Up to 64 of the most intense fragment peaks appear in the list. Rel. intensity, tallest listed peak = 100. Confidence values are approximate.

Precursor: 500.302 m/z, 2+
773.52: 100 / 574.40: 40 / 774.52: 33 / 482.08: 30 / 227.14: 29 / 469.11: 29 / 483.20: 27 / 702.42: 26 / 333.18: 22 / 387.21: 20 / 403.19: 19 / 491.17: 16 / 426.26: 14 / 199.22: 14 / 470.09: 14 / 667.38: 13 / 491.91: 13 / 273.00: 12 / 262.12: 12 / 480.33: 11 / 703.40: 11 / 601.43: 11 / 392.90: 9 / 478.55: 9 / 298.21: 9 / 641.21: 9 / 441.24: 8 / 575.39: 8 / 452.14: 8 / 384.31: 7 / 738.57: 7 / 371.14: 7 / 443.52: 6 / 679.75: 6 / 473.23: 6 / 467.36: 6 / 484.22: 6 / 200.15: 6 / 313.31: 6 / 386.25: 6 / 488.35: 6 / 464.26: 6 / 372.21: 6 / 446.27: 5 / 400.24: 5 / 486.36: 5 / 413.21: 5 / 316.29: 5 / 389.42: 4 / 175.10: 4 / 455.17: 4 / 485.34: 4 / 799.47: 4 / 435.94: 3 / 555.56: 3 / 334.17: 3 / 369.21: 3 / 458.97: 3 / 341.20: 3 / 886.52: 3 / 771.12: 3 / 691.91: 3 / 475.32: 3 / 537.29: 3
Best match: ILAQAGIASR (confidence 99%)
Elemental formula: C43H78N14O13
Peaks accounted for:
773.52: 100 [y8] / 574.40: 40 [y6] / 774.52: 33 [y8 13C] / 482.08: 30 [?] / 227.14: 29 [b2] / 469.11: 29 [?] / 483.20: 27 [?] / 702.42: 26 [y7] / 333.18: 22 [y3] / 387.21: 20 [y8++] / 403.19: 19 [?] / 491.17: 16 [precursor-H2O++] / 426.26: 14 [b4] / 199.22: 14 [a2] / 470.09: 14 [?] / 667.38: 13 [b7] / 491.91: 13 [?] / 273.00: 12 [?] / 262.12: 12 [y2] / 480.33: 11 [b5-NH3] / 703.40: 11 [y7 13C] / 601.43: 11 [?] / 392.90: 9 [?] / 478.55: 9 [?] / 298.21: 9 [b3] / 641.21: 9 [?] / 441.24: 8 [?] / 575.39: 8 [y6 13C] / 452.14: 8 [?] / 384.31: 7 [?] / 738.57: 7 [b8] / 371.14: 7 [?] / 443.52: 6 [?] / 679.75: 6 [?] / 473.23: 6 [?] / 467.36: 6 [?] / 484.22: 6 [?] / 200.15: 6 [?] / 313.31: 6 [?] / 386.25: 6 [?] / 488.35: 6 [?] / 464.26: 6 [?] / 372.21: 6 [?] / 446.27: 5 [y4] / 400.24: 5 [?] / 486.36: 5 [?] / 413.21: 5 [?] / 316.29: 5 [?] / 389.42: 4 [?] / 175.10: 4 [y1] / 455.17: 4 [?] / 485.34: 4 [?] / 799.47: 4 [?] / 435.94: 3 [?] / 555.56: 3 [?] / 334.17: 3 [?] / 369.21: 3 [?] / 458.97: 3 [?] / 341.20: 3 [?] / 886.52: 3 [y9] / 771.12: 3 [?] / 691.91: 3 [?] / 475.32: 3 [?] / 537.29: 3 [b6-NH3]

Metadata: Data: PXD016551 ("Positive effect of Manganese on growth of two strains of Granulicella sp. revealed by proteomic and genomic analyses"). The sample is from Granulicella sp. The sample: strain: WH15; genome: CP042596; material: cells (cytosolic protein extract); time: day 4 of growth; medium: PSYL5 medium. Digestion enzyme: trypsin. Instrument and fragmentation method: LTQ Orbitrap Velos, CID. Low-resolution MS/MS; allow 0.5 m/z on fragment masses.